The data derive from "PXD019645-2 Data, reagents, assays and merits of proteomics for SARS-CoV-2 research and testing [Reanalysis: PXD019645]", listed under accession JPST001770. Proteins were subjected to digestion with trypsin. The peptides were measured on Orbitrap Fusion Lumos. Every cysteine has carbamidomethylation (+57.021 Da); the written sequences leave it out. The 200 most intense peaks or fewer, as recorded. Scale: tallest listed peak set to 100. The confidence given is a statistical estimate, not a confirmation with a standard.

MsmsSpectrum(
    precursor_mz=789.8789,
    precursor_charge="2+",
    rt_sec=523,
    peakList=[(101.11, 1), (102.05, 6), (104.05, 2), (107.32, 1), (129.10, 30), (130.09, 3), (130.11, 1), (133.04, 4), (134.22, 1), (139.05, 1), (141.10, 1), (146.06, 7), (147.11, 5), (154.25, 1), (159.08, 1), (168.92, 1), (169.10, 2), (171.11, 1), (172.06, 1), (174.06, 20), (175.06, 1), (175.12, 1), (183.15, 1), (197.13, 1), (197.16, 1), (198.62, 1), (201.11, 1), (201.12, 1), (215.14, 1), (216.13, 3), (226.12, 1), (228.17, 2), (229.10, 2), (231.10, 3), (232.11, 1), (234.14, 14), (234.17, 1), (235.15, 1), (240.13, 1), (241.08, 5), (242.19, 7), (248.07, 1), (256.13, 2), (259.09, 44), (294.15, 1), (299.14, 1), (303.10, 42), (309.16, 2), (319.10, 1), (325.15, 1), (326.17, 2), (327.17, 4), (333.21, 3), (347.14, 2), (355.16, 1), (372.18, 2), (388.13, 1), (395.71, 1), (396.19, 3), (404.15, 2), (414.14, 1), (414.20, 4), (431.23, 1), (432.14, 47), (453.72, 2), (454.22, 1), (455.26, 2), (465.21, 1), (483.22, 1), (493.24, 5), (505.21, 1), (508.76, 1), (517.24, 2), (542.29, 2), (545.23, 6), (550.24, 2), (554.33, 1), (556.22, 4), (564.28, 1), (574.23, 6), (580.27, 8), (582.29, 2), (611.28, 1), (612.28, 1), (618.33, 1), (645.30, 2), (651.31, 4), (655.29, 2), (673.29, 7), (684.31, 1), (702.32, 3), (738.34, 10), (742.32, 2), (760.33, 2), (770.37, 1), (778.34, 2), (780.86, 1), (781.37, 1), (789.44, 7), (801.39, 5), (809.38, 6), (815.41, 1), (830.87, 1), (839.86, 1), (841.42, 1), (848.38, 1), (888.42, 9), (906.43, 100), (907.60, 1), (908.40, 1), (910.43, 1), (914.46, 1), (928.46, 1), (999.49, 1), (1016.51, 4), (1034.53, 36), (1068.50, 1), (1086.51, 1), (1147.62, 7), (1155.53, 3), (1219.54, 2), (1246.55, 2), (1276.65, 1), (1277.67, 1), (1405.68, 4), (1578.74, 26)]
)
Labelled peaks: [(906.43, "y9"), (432.14, "b3"), (259.09, "int(EE)"), (303.10, "b2"), (1034.53, "y10"), (129.10, "y1-H2O"), (1578.74, "p"), (174.06, "b1"), (234.14, "y2"), (738.34, "y7"), (888.42, "y9-H2O"), (580.27, "y5"), (242.19, "int(IK)"), (146.06, "a1"), (1147.62, "y11"), (545.23, "b4"), (809.38, "y8"), (102.05, "immonium E"), (574.23, "int(PASASC)"), (147.11, "y1"), (241.08, "int(EE-H2O)"), (493.24, "y4"), (1016.51, "y10-H2O"), (133.04, "immonium C(cam)"), (651.31, "y6"), (327.17, "int(PASA)"), (414.20, "int(PASAS)"), (231.10, "int(EE-CO)"), (333.21, "y3"), (130.09, "y1-NH3"), (216.13, "y2-H2O"), (396.19, "y8-H2O²⁺"), (453.72, "y9²⁺"), (169.10, "int(PA)"), (404.15, "a3"), (256.13, "int(PAS)"), (372.18, "int(EEI)"), (347.14, "int(SCV)"), (104.05, "immonium M"), (1246.55, "b11"), (517.24, "a4"), (130.11, "y1-H2O 13C"), (1068.50, "b10-H2O"), (141.10, "int(PA-CO)"), (1276.65, "y12"), (248.07, "int(SC)"), (770.37, "b6"), (1086.51, "b10"), (910.43, "b8-H2O"), (175.06, "b1 13C"), (508.76, "y10-H2O²⁺"), (235.15, "y2 13C"), (159.08, "int(AS)"), (101.11, "immonium K")]
Match: (+42.01)-MEEIKPASASCVSK
Reliability: 0.99
Modified residues: acetylation on the N-terminus; Chemical formula: C65H111N17O24S2; Precursor error: +0.2 ppm; Intensity explained: 83%; Backbone bonds with an ion: 13 of 13; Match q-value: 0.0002; Measured neutral mass: 1577.743 Da; Order not fixed by the main ion series: none